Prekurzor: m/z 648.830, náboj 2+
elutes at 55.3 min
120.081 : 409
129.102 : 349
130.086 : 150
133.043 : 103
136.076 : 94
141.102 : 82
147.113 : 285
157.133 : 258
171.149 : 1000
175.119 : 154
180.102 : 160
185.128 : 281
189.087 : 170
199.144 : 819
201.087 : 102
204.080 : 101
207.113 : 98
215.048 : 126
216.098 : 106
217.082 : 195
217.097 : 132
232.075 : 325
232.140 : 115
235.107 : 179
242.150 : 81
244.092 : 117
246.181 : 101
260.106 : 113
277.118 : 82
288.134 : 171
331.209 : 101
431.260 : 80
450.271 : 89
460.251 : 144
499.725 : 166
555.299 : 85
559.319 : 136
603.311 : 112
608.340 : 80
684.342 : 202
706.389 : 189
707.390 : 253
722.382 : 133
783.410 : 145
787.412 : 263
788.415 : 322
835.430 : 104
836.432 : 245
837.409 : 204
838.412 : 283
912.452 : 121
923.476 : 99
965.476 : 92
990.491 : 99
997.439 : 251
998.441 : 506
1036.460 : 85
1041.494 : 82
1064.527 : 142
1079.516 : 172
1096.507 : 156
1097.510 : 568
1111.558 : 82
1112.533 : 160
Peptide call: ALAEEVEQVH[+15.9949]R [low, 40%]
Observed mass: 1295.645 Da
Annotated peaks: 185.128 b(2), 157.133 a(2), 684.342 y(5), 1112.533 y(9), 175.119 y(1), 783.410 y(6), 912.452 y(7), 555.299 y(4), 1041.494 y(8)

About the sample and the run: Organism: Homo sapiens. Conditions of this sample: strain: LX-2; material: hepatic stellate cell lysate (in vitro labeling); comparison: 10 µM DP-PT probe versus 10 µM DP-PT probe plus 50 µM DP. The protease used was trypsin. How were the spectra acquired? On Q Exactive, using HCD.